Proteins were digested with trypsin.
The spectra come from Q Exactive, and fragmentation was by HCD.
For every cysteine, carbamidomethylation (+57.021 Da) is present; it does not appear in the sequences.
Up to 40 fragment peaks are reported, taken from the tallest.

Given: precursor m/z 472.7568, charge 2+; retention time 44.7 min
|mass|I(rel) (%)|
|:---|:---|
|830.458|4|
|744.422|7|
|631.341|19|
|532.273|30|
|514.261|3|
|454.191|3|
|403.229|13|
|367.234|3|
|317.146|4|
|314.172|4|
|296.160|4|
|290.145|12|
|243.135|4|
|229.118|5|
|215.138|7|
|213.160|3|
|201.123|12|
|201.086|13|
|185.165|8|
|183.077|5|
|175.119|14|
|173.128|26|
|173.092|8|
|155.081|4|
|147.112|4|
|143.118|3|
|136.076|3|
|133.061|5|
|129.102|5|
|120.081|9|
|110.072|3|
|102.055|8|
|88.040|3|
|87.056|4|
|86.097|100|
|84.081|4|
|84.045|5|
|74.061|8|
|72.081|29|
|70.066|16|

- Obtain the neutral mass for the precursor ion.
  943.499 Da, from (m/z − 1.00728) × 2.

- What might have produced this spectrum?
  1) Q[Deamidated]ALVEN[Deamidated]LR, probability 98%

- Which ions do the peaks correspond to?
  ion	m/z
imm. V	72.081
imm. E-H2O	84.045
imm. L/I	86.097
a(1)+	102.055
a(2)+	173.092
y(1)+	175.119
b(2)-H2O+	183.077
internal LV-CO	185.165
b(2)+	201.086
internal VE-CO	201.123
internal LV	213.160
internal VE	229.118
b(3)-H2O+	296.160
b(3)+	314.172
y(3)+	403.229
y(4)-H2O+	514.261
y(4)+	532.273
y(5)+	631.341
y(6)+	744.422

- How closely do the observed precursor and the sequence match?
  Referenced to the computed m/z of 472.7560, the error is +1.7 ppm.